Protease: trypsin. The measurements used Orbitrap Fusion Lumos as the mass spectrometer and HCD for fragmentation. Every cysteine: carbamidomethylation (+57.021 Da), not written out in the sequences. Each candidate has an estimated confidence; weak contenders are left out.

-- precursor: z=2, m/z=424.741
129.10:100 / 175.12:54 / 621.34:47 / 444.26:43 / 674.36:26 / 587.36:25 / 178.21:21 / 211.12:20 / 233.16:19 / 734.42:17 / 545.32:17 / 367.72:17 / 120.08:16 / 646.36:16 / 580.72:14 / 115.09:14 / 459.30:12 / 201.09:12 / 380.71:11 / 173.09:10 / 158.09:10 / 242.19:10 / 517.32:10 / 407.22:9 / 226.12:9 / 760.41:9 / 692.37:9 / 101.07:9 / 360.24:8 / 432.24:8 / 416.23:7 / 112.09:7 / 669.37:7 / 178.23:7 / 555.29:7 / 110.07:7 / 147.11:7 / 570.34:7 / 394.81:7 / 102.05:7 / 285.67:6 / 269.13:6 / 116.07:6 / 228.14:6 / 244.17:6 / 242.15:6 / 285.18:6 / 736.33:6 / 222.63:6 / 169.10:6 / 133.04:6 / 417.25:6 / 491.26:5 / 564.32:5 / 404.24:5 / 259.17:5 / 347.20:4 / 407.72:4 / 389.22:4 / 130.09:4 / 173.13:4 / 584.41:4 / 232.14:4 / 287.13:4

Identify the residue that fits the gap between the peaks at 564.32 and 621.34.
The gap comes to 57.02. The residue that fits is glycine (G), residue mass 57.02.

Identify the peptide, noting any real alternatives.
ARGFLER
Assignment confidence: 0.99

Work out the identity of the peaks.
- y1+, 175.12
- y5+, 621.34
- b6+, 674.36
- b2-NH3+, 211.12
- b5+, 545.32
- F immonium, 120.08
- a6+, 646.36
- y6-NH3++, 380.71
- y1-NH3+, 158.09
- a5+, 517.32
- y6-NH3+, 760.41
- b4+, 432.24
- p-NH3++, 416.23
- R-NH3 immonium, 112.09
- E immonium, 102.05
- b2+, 228.14
- y3+, 417.25
- y4+, 564.32
- y6++, 389.22
- y2-NH3+, 287.13

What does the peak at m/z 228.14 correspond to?
Ion b2+ is the peak at m/z 228.14: the first 2 residues (AR), charge 1+.

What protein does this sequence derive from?
Complement C3 (LOC714514, A0A5F7ZKP5), residues 1257 to 1263; the same sequence is also encoded elsewhere (other genes: 1).

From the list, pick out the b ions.
b2, b4, b5 and b6.